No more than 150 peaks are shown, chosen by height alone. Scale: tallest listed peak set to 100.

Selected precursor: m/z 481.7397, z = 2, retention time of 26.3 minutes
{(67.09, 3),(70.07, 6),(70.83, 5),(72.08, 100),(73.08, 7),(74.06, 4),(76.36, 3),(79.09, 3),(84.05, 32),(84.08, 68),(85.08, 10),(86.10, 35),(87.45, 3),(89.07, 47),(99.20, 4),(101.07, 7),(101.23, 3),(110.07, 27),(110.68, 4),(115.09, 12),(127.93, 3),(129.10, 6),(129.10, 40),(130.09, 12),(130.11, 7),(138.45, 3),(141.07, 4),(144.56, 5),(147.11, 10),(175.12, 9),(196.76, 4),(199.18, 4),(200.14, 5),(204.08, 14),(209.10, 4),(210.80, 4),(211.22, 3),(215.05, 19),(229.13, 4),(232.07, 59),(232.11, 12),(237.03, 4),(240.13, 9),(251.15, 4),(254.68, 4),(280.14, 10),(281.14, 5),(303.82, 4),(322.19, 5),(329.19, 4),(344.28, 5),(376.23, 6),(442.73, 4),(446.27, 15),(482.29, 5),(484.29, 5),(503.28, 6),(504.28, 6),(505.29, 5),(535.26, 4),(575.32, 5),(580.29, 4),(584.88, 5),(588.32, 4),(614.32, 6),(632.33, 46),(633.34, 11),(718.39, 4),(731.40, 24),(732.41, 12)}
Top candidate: AC(cam)VGESLAR - 99%
Formula: C38H67N13O14S; Precursor mass error: -0.3 ppm; Bonds covered: 5 of 8; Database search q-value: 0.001; Protein's organism: Dicentrarchus labrax; Measured neutral mass: 961.465 Da; Order taken from the database: A1-C2, S6-A8
Assigned peaks: 72.08 [V immonium], 73.08 [V immonium isotope], 84.05 [E-18 immonium], 86.10 [L/I immonium], 175.12 [y1], 204.08 [a2], 229.13 [y2-17], 232.07 [b2], 446.27 [y4], 575.32 [y5], 614.32 [y6-18], 632.33 [y6], 633.34 [y6 isotope], 731.40 [y7], 732.41 [y7 isotope]

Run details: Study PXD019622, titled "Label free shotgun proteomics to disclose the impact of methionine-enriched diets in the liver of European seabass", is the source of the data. In terms of species, the sample is from Dicentrarchus labrax. Sample conditions: material: liver; time: 85 days of feeding. Enzyme used for proteolysis: trypsin. For these measurements the instrument was Q Exactive.